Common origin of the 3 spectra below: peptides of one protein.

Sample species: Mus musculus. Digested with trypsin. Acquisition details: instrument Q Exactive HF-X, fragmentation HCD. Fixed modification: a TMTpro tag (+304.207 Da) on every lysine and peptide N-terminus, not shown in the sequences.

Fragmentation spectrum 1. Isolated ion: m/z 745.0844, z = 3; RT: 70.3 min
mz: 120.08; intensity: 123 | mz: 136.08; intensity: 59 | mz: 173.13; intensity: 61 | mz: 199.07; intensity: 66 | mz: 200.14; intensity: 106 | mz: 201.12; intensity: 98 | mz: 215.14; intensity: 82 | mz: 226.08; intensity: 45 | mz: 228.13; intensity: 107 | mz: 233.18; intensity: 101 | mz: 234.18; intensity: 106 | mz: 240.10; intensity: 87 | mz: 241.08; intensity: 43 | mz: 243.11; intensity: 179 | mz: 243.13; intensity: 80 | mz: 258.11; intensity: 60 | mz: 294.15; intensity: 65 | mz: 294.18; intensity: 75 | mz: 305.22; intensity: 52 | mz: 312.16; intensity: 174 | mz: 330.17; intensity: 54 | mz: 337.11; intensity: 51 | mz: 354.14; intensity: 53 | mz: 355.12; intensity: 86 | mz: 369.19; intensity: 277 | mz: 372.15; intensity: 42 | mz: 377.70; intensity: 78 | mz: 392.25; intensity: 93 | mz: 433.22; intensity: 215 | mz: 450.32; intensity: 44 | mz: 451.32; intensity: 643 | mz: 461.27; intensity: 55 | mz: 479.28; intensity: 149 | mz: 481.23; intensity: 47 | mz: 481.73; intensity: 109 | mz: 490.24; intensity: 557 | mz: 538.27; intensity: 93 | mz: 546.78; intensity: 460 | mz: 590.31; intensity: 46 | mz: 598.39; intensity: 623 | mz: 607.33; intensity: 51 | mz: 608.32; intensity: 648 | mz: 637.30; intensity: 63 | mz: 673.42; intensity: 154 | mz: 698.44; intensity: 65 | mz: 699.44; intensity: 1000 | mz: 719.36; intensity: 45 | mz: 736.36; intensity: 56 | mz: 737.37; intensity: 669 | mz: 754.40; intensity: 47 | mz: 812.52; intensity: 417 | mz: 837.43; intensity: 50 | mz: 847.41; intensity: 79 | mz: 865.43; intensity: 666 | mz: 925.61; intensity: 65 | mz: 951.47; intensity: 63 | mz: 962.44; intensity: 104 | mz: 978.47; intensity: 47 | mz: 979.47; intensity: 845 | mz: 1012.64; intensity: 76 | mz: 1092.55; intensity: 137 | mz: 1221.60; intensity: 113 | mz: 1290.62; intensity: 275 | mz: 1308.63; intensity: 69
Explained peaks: imm F = 120.08, int. SL-CO = 173.13, int. NL-CO = 200.14, int. SL = 201.12, int. IT = 215.14, int. NL = 228.13, int. EQ-H2O = 240.10, int. QN = 243.11, int. LE = 243.13, int. EQ = 258.11, cleaved tag = 305.22, int. LES-H2O = 312.16, int. LES = 330.17, int. EQN-H2O = 354.14, int. EQN = 372.15, b1 = 392.25, y1 = 451.32, b2-H2O = 461.27, b2 = 479.28, b3-H2O = 590.31, y2 = 598.39, b3 = 608.32, y3 = 699.44, b4-H2O = 719.36, b4 = 737.37, y4 = 812.52, a5 = 837.43, b5-H2O = 847.41, b5 = 865.43, y5 = 925.61, a6 = 951.47, b6-NH3 = 962.44, b6 = 979.47, y6 = 1012.64, b7 = 1092.55, b8 = 1221.60, b9-H2O = 1290.62, b9 = 1308.63
Proposed sequence: SSEEQNLESLITFK [near certain, 99%]

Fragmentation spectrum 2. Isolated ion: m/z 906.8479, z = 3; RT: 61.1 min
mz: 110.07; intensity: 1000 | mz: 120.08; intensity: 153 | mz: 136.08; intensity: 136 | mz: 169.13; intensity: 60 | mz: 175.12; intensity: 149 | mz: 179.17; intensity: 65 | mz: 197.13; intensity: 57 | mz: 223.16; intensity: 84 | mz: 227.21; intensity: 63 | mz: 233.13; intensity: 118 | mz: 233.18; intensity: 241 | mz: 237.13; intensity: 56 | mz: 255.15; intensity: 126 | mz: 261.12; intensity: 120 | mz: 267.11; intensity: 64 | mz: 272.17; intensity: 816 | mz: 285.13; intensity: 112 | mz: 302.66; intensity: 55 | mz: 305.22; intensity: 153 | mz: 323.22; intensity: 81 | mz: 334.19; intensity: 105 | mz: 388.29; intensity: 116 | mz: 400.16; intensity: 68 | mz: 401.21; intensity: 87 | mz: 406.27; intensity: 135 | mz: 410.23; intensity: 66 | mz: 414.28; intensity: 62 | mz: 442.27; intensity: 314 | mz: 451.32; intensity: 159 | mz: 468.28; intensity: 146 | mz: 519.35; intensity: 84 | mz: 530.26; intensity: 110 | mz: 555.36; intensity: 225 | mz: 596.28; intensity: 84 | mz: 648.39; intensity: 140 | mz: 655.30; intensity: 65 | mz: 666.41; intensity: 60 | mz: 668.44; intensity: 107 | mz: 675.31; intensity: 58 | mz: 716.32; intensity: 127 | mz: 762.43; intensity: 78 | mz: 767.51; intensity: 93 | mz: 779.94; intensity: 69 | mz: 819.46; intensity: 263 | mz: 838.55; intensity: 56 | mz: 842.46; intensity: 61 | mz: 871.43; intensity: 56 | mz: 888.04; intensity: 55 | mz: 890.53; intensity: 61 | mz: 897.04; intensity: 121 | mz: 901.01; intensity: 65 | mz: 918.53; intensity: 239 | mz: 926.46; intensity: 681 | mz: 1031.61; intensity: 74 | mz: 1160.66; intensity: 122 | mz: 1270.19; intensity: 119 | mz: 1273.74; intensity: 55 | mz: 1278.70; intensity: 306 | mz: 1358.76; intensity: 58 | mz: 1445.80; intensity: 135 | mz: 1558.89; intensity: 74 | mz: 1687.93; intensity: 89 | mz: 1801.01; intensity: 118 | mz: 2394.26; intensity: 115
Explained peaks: y1 = 175.12, y2-NH3 = 255.15, y2 = 272.17, cleaved tag = 305.22, y3 = 401.21, b1 = 406.27, b2 = 519.35, y4 = 530.26, b3 = 648.39, int. PLGEEE = 655.30, y6 = 716.32, b4 = 762.43, y11^2 = 779.94, b5 = 819.46, b11-H2O^2 = 888.04, a6 = 890.53, b11^2 = 897.04, y13^2 = 901.01, b6 = 918.53, y8 = 926.46, b7 = 1031.61, b8 = 1160.66, b9 = 1273.74, y9 = 1358.76, y10 = 1445.80, y11 = 1558.89, y12 = 1687.93, y13 = 1801.01
Proposed sequence: TLENGVLELSKPLGEEEPR [near certain, 99%]

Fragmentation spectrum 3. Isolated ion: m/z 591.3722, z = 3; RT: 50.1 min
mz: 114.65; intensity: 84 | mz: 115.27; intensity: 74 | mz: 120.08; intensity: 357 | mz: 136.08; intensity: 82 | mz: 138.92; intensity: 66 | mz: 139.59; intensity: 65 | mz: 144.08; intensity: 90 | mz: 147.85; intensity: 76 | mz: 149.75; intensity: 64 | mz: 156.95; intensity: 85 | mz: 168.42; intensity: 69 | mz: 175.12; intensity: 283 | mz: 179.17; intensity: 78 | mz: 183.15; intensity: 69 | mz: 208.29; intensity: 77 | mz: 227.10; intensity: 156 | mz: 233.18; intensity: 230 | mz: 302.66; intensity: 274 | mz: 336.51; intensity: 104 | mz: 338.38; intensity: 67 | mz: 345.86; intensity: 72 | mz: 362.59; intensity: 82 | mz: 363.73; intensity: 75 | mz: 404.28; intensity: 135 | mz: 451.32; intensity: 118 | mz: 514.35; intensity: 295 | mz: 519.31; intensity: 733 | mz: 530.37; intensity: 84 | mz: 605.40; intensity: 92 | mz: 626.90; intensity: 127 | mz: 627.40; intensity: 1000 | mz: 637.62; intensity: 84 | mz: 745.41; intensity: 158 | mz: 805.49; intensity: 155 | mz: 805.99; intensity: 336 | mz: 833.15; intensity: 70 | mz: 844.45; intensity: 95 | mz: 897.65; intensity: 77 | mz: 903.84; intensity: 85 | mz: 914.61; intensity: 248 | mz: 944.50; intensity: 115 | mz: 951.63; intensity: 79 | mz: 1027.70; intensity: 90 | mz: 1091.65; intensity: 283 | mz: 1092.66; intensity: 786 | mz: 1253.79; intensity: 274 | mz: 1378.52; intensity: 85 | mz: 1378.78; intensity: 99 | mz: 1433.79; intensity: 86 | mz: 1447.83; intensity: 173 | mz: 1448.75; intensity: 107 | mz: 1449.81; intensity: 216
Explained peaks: y1 = 175.12, b1 = 404.28, y6^2 = 514.35, b2 = 519.31, y8^2 = 627.40, b4 = 745.41, y5 = 914.61, y6 = 1027.70, y8 = 1253.79
Proposed sequence: VDPELPKPLR [near certain, 98%]

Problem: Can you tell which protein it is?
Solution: Nestin (Nes, Q6P5H2).